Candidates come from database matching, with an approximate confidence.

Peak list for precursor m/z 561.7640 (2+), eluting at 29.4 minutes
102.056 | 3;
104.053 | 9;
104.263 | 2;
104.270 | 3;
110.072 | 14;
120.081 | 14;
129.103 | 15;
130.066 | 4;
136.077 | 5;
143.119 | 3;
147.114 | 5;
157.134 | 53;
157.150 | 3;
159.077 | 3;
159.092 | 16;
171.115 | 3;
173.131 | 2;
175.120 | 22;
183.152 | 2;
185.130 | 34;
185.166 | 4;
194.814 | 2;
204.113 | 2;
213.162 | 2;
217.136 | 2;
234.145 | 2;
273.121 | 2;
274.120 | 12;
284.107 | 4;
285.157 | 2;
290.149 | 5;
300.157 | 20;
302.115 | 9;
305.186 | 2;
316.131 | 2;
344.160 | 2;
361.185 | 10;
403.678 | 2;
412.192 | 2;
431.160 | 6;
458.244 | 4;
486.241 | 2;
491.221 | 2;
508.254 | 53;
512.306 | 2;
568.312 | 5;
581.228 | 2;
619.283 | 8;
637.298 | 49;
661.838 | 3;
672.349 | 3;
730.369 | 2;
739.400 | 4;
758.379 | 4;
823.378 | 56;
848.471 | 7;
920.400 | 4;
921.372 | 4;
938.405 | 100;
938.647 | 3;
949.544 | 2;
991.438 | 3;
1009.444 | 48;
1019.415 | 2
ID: LADWEFADR
Posterior probability: 0.90
PTMs: none | Theoretical neutral mass: 1121.5142 Da | Bond coverage: 8 of 8 | Observed mass: 1121.513 Da | Stretches of unproven order: none
Fragment matches:
102.06  immonium E
120.08  immonium F
157.13  a2
159.09  immonium W
175.12  y1
185.13  b2
273.12  y2-NH3
274.12  internal-DW-CO
290.15  y2
300.16  b3
302.12  internal-DW
316.13  internal-WE
344.16  y3-NH3
361.19  y3
403.68  y6-NH3++
412.19  y6++
431.16  internal-DWE
458.24  a4
486.24  b4
508.25  y4
619.28  y5-H2O
637.30  y5
823.38  y6
920.40  y7-H2O
921.37  y7-NH3
938.41  y7
991.44  y8-H2O
1009.44  y8

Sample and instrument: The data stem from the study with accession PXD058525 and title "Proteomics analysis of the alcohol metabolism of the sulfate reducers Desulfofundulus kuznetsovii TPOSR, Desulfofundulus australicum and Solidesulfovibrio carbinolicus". Conditions of this sample: material: cells; genotype: wild type; treatment: electron donor: methanol; dose: 20 mM; medium: sulfate basal medium with cobalt and vitamin B12; time: mid-exponential phase. Peptides were produced with trypsin as the protease. Note that the data were acquired on Orbitrap Exploris 480 with HCD fragmentation.